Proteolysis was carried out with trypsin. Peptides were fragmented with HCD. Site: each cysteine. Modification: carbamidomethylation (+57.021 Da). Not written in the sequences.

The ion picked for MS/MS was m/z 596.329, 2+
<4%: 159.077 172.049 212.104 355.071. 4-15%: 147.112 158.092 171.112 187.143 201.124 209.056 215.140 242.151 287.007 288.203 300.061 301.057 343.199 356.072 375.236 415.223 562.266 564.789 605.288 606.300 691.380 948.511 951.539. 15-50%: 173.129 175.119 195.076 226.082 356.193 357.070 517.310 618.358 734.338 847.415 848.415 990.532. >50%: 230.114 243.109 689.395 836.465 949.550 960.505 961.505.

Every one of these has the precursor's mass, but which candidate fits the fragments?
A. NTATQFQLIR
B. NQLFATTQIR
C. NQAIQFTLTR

NQLFATTQIR, choice B. Looking at matched b and y ions, we get 2 for A, 9 for B and 3 for C.

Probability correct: 99%
Peak identities: 158.092 y1-NH3, 175.119 y1, 226.082 b2-NH3, 242.151 int(QL), 243.109 b2, 288.203 y2, 356.193 b3, 517.310 y4, 618.358 y5, 689.395 y6, 836.465 y7, 949.550 y8
Probable co-eluting peptide: TQLLEDDSLR, charge 2, m/z 595.31; its peaks: 230.114 b2, 343.199 b3, 375.236 y3, 605.288 y5, 734.338 y6, 847.415 y7, 960.505 y8